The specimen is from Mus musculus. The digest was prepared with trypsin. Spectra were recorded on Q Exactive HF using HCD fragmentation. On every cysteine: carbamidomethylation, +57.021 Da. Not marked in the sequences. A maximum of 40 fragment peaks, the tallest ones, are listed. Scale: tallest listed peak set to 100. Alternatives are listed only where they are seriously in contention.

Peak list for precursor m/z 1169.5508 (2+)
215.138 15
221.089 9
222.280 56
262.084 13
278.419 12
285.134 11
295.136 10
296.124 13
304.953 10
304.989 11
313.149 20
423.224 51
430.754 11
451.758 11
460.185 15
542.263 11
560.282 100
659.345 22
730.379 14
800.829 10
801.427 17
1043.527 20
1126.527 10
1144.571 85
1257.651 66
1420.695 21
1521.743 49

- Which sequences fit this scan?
  ELDPTNM[+15.9949]TYITNQAAVHFEK
Reliability: 0.99

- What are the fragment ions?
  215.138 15 a2
221.089 9 ?
222.280 56 ?
262.084 13 int NM[+15.9949]
278.419 12 ?
285.134 11 int HF
295.136 10 ?
296.124 13 ?
304.953 10 ?
304.989 11 ?
313.149 20 int PTN
423.224 51 y3
430.754 11 ?
451.758 11 ?
460.185 15 int PTNM[+15.9949]
542.263 11 y4-H2O
560.282 100 y4
659.345 22 y5
730.379 14 y6
800.829 10 ?
801.427 17 y7
1043.527 20 y9
1126.527 10 ?
1144.571 85 y10
1257.651 66 y11
1420.695 21 y12
1521.743 49 y13

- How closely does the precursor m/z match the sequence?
  The theoretical m/z is 1169.5546, which gives an error of -3.3 ppm.